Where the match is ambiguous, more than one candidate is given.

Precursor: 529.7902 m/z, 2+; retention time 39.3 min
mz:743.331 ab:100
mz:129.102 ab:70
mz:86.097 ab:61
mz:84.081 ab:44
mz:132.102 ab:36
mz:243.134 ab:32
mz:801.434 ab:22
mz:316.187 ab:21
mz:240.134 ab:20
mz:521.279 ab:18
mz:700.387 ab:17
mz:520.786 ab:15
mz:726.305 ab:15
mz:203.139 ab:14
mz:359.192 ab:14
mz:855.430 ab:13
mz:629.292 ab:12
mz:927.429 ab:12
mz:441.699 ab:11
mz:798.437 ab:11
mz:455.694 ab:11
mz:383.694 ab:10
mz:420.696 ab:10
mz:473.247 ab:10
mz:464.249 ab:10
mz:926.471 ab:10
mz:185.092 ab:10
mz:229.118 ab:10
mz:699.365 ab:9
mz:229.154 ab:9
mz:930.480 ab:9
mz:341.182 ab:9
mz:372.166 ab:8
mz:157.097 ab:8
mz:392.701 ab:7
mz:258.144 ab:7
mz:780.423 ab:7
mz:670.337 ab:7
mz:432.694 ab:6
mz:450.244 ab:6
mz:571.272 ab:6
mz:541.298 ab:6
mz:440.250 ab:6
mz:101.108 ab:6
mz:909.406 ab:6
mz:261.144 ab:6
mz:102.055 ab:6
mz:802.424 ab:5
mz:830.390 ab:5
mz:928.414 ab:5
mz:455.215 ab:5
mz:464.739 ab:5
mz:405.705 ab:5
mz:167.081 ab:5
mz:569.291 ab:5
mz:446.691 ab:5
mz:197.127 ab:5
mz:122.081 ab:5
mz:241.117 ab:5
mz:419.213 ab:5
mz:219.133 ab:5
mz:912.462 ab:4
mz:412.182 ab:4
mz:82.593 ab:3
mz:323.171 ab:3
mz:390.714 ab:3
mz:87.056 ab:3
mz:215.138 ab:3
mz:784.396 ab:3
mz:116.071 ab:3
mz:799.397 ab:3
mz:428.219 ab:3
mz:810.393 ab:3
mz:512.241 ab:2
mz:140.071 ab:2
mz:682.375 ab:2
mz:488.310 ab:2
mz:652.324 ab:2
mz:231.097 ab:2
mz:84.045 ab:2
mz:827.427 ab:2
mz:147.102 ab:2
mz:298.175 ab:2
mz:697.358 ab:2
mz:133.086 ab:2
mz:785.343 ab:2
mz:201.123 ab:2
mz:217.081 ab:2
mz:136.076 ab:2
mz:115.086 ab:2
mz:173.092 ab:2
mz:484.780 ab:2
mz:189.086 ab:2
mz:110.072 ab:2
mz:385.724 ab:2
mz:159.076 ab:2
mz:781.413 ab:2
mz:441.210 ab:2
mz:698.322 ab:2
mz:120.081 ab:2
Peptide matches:
1. KETPDKVEL | 0.99
Chemical formula: C46H79N11O17
Error: +0.3 ppm
Share of listed intensity explained: 43%
Cleavages seen: 7 of 8
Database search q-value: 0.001
Measured neutral mass: 1057.566 Da
Ion assignments: 84.045 (immonium E-H2O) | 84.081 (immonium K-NH3) | 86.097 (immonium L/I) | 101.108 (a1) | 102.055 (immonium E) | 132.102 (y1) | 240.134 (b2-H2O) | 241.117 (b2-NH3) | 243.134 (y2-H2O) | 258.144 (b2) | 261.144 (y2) | 341.182 (b3-H2O) | 359.192 (b3) | 390.714 (b7-H2O++) | 392.701 (y7-NH3++) | 440.250 (PDKV internal) | 464.249 (b8++) | 488.310 (y4) | 520.786 (prec-H2O++) | 521.279 (prec-NH3++) | 569.291 (PDKVE internal) | 571.272 (b5) | 682.375 (y6-H2O) | 699.365 (b6) | 700.387 (y6) | 780.423 (b7-H2O) | 781.413 (b7-NH3) | 798.437 (b7) | 801.434 (y7) | 912.462 (y8-H2O) | 930.480 (y8)

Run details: This sample is of Homo sapiens origin. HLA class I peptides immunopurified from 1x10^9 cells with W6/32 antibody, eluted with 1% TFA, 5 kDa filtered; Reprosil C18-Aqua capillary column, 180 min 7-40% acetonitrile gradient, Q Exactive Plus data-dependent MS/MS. Conditions of this sample: strain: HMy2.C1R transfected with HLA-B*40:02; material: B lymphoblastoid cells; extract: HLA class I-bound peptides (W6/32 immunoaffinity, acid elution). These peptides were analyzed without prior protease digestion. Fragmentation used: HCD.